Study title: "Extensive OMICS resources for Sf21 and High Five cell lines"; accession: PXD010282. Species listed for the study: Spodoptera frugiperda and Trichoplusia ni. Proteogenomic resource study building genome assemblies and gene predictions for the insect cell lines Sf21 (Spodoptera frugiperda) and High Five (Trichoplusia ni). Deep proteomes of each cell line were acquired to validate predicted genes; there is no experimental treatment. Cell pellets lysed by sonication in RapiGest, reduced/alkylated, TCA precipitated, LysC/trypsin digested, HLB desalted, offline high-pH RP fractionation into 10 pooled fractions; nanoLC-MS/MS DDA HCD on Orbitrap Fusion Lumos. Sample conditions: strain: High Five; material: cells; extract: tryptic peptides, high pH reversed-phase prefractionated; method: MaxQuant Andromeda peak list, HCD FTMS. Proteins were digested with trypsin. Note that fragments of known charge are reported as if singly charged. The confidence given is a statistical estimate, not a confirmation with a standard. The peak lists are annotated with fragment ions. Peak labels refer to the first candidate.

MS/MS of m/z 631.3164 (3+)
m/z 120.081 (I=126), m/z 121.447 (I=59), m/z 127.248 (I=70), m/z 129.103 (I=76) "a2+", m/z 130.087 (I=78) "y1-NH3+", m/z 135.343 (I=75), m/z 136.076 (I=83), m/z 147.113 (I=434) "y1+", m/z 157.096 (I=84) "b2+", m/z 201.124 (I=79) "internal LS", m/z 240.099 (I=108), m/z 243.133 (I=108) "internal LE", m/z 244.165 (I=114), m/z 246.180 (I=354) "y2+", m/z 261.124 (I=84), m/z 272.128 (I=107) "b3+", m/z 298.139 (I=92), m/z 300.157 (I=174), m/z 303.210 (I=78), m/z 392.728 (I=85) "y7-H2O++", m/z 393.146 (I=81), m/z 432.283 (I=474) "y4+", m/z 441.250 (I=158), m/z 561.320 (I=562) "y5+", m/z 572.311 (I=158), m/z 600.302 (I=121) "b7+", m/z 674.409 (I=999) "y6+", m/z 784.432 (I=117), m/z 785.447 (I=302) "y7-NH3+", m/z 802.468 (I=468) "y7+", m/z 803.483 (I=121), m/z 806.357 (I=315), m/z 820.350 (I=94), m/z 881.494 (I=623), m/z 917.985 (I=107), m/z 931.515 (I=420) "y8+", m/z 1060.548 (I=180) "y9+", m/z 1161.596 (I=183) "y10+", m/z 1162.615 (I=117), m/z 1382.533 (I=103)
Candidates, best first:
#1 VGDGLSAMTEEQLESVVK: almost certain
Formula: C79H134N20O31S | Precursor error: +1.5 ppm | Intensity explained: 63% | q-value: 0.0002 | From protein: Phospholipase A-2-activating protein (LOC113502317, A0A7E5WG13) | Organism: Trichoplusia ni | Precursor neutral mass: 1890.927 Da